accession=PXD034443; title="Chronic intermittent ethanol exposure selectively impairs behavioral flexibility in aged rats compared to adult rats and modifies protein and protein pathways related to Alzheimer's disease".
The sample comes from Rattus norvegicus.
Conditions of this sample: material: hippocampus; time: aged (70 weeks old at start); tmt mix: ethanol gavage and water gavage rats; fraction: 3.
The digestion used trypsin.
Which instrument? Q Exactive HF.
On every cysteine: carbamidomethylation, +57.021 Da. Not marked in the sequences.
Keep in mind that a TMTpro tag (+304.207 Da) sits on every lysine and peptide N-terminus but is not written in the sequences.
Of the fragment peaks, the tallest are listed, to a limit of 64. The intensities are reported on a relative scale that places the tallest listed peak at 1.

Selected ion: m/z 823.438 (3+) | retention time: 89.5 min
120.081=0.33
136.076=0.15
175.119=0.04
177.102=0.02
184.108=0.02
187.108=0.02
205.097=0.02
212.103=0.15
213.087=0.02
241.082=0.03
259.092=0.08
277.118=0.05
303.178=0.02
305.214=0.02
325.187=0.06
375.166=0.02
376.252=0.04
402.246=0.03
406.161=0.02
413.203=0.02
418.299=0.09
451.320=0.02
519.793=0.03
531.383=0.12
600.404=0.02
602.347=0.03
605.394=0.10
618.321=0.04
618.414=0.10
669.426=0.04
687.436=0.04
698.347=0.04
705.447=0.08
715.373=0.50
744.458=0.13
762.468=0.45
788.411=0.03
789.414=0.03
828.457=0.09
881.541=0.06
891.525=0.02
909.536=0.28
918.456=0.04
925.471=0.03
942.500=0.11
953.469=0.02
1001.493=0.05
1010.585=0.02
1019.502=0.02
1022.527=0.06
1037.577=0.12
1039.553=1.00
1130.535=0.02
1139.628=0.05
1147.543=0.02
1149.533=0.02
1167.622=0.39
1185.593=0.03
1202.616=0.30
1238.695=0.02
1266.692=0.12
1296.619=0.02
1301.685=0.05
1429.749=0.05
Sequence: LLSSGFEEVYPNLPSEVQR (confidence 99%)
Mods: only the fixed ones; Formula: C105[13C]7H175N25[15N]2O35; Calculated mass: 2467.2919 Da; Share of listed intensity explained: 88%; From protein: Ran-binding protein 6 (Ranbp6, D4A634); Location: 77-95; Species: Rattus norvegicus
Annotated peaks:
| m/z | ion |
|---|---|
| 120.081 | immonium F |
| 136.076 | immonium Y |
| 175.119 | y1 |
| 177.102 | internal GF-28 |
| 184.108 | internal PN-28 |
| 205.097 | internal GF |
| 212.103 | internal PN |
| 241.082 | internal EE-18 |
| 259.092 | internal EE |
| 277.118 | internal FE |
| 303.178 | y2 |
| 305.214 | tag ion |
| 325.187 | internal PNL |
| 375.166 | internal YPN |
| 402.246 | y3 |
| 406.161 | internal FEE |
| 413.203 | internal PSEV |
| 418.299 | b1 |
| 531.383 | b2 |
| 600.404 | b3-18 |
| 618.321 | y5 |
| 618.414 | b3 |
| 687.436 | b4-18 |
| 698.347 | y6-17 |
| 705.447 | b4 |
| 715.373 | y6 |
| 744.458 | b5-18 |
| 762.468 | b5 |
| 828.457 | y7 |
| 881.541 | a6 |
| 891.525 | b6-18 |
| 909.536 | b6 |
| 925.471 | y8-17 |
| 942.500 | y8 |
| 1022.527 | y9-17 |
| 1039.553 | y9 |
| 1139.628 | a8 |
| 1167.622 | b8 |
| 1185.593 | y10-17 |
| 1202.616 | y10 |
| 1238.695 | a9 |
| 1266.692 | b9 |
| 1301.685 | y11 |
| 1429.749 | b10 |